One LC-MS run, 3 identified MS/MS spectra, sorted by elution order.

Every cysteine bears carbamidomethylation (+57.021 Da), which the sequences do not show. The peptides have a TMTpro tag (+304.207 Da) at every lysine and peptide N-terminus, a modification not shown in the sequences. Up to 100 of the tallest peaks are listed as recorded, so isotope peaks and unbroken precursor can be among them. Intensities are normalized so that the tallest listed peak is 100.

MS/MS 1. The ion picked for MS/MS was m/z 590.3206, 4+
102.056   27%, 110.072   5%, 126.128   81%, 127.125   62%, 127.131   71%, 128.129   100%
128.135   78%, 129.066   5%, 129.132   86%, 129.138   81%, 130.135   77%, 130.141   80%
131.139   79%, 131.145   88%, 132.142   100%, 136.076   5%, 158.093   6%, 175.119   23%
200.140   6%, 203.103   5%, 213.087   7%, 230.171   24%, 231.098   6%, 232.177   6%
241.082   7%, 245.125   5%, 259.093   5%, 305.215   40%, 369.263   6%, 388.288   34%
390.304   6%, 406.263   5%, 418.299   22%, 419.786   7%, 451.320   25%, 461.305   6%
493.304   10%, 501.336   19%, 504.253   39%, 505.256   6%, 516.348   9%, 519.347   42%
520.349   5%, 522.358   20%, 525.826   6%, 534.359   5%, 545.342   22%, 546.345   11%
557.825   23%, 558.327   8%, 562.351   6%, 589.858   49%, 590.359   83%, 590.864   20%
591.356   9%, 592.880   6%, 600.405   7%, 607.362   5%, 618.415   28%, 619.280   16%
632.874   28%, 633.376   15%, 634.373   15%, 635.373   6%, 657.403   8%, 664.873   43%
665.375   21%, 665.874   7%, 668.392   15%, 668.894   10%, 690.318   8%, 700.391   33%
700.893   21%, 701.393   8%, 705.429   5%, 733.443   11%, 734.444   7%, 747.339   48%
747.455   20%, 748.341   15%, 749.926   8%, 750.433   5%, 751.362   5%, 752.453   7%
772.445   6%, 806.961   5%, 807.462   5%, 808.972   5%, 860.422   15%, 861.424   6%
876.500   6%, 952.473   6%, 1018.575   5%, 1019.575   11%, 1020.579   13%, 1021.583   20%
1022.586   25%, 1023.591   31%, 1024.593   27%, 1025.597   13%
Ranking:
1) KTM[+15.9949]EVDAVIGADGANSR 99%
Identified fragments: 102.056 immonium E | 126.128 reporter ion | 127.125 reporter ion | 127.131 reporter ion | 128.129 reporter ion | 128.135 reporter ion | 129.132 reporter ion | 129.138 reporter ion | 130.135 reporter ion | 130.141 reporter ion | 131.139 reporter ion | 131.145 reporter ion | 132.142 reporter ion | 158.093 y1-NH3 | 175.119 y1 | 245.125 y2-NH3 | 305.215 intact tag | 369.263 b1^2+ | 419.786 b2^2+ | 493.304 b3^2+ | 504.253 y5 | 505.256 y5 M+1 | 557.825 b4^2+ | 558.327 b4^2+ M+1 | 607.362 b5^2+ | 619.280 y6 | 664.873 b6^2+ | 665.375 b6^2+ M+1 | 665.874 b6^2+ M+2 | 690.318 y7 | 700.391 b7^2+ | 700.893 b7^2+ M+1 | 701.393 b7^2+ M+2 | 747.339 y8 | 748.341 y8 M+1 | 749.926 b8^2+ | 750.433 b8^2+ M+1 | 860.422 y9 | 861.424 y9 M+1

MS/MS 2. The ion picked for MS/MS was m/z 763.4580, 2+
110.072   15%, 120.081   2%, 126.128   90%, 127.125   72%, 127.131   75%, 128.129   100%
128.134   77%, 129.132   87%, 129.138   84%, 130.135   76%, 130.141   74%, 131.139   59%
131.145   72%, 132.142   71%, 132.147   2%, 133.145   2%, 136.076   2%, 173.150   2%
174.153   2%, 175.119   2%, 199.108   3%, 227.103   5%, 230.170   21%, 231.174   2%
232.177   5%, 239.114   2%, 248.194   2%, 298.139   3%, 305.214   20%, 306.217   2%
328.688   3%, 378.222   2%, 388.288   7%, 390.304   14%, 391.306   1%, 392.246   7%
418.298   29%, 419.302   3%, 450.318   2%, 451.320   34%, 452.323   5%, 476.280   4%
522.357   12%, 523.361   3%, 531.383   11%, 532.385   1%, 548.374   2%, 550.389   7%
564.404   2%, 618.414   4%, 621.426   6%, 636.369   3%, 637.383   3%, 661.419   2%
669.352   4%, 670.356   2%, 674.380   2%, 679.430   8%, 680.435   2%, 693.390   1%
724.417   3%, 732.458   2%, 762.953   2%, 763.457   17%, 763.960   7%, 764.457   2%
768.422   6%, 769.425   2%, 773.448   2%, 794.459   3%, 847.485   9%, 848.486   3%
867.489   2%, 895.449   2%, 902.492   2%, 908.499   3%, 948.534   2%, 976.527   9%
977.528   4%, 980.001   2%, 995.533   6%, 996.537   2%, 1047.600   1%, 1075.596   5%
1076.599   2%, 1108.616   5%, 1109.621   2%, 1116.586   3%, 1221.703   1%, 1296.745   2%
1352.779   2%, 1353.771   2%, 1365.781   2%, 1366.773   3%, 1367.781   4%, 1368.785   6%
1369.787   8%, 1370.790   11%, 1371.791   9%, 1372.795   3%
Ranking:
1) ILSNDEVK 99%
Identified fragments: 126.128 reporter ion | 127.125 reporter ion | 127.131 reporter ion | 128.129 reporter ion | 128.134 reporter ion | 129.132 reporter ion | 129.138 reporter ion | 130.135 reporter ion | 130.141 reporter ion | 131.139 reporter ion | 131.145 reporter ion | 132.142 reporter ion | 132.147 reporter ion | 133.145 reporter ion | 305.214 intact tag | 306.217 intact tag M+1 | 390.304 a1 | 391.306 a1 M+1 | 418.298 b1 | 419.302 b1 M+1 | 451.320 y1 | 452.323 y1 M+1 | 531.383 b2 | 532.385 b2 M+1 | 550.389 y2 | 618.414 b3 | 661.419 y3-H2O | 679.430 y3 | 680.435 y3 M+1 | 732.458 b4 | 763.457 precursor^2+ | 763.960 precursor^2+ M+1 | 764.457 precursor^2+ M+2 | 794.459 y4 | 847.485 b5 | 848.486 b5 M+1 | 908.499 y5 | 948.534 a6 | 976.527 b6 | 977.528 b6 M+1 | 995.533 y6 | 996.537 y6 M+1 | 1047.600 a7 | 1075.596 b7 | 1076.599 b7 M+1 | 1108.616 y7 | 1109.621 y7 M+1

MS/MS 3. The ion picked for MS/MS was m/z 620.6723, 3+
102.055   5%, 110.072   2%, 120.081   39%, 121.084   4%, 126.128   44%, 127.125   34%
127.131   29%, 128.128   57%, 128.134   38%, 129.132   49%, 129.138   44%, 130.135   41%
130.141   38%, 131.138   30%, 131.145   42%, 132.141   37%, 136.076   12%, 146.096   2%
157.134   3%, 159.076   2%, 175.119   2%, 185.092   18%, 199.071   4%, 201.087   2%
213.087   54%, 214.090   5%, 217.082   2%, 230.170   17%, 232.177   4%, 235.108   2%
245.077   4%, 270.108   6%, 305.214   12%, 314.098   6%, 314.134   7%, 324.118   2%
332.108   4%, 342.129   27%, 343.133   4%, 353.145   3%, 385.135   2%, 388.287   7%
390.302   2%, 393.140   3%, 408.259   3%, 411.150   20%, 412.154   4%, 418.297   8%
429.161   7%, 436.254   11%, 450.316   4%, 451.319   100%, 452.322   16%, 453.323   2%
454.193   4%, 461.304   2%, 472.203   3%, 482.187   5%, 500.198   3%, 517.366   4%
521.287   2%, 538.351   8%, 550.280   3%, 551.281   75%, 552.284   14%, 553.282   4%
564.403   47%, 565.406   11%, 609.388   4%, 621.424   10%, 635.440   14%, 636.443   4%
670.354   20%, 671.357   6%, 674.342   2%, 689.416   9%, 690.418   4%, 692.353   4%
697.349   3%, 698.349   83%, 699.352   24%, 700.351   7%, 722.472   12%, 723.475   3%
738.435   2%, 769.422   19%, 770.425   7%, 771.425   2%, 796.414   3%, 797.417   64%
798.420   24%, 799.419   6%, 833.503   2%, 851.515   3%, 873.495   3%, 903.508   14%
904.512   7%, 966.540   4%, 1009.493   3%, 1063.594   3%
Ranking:
1) MDFVPDESAIK 99%
Identified fragments: 102.055 immonium E | 120.081 immonium F | 121.084 immonium F M+1 | 126.128 reporter ion | 127.125 reporter ion | 127.131 reporter ion | 128.128 reporter ion | 128.134 reporter ion | 129.132 reporter ion | 129.138 reporter ion | 130.135 reporter ion | 130.141 reporter ion | 131.138 reporter ion | 131.145 reporter ion | 132.141 reporter ion | 159.076 internal SA | 185.092 internal PD-CO | 199.071 internal ES-H2O | 213.087 internal PD | 214.090 internal PD M+1 | 217.082 internal ES | 245.077 internal DE | 305.214 intact tag | 314.098 internal DES-H2O | 324.118 internal PDE-H2O | 332.108 internal DES | 342.129 internal PDE | 343.133 internal PDE M+1 | 408.259 a1 | 429.161 internal PDES | 436.254 b1 | 451.319 y1 | 452.322 y1 M+1 | 453.323 y1 M+2 | 500.198 internal PDESA | 551.281 b2 | 552.284 b2 M+1 | 564.403 y2 | 565.406 y2 M+1 | 635.440 y3 | 636.443 y3 M+1 | 670.354 a3 | 671.357 a3 M+1 | 698.349 b3 | 699.352 b3 M+1 | 700.351 b3 M+2 | 722.472 y4 | 723.475 y4 M+1 | 769.422 a4 | 770.425 a4 M+1 | 771.425 a4 M+2 | 797.417 b4 | 798.420 b4 M+1 | 799.419 b4 M+2 | 833.503 y5-H2O | 851.515 y5 | 966.540 y6 | 1009.493 b6 | 1063.594 y7
Likely co-fragmented peptide: LVGDVDFAEASK (3+), giving 517.366 b2 | 538.351 y2 | 609.388 y3 | 689.416 b4 | 738.435 y4 | 903.508 b6

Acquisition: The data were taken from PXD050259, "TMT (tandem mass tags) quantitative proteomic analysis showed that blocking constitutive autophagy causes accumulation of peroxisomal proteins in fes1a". Taxon: Arabidopsis thaliana. Experimental condition: material: seedlings; medium: MS solid medium. For digestion, trypsin was used. The measurements used Q Exactive HF as the mass spectrometer and HCD for fragmentation.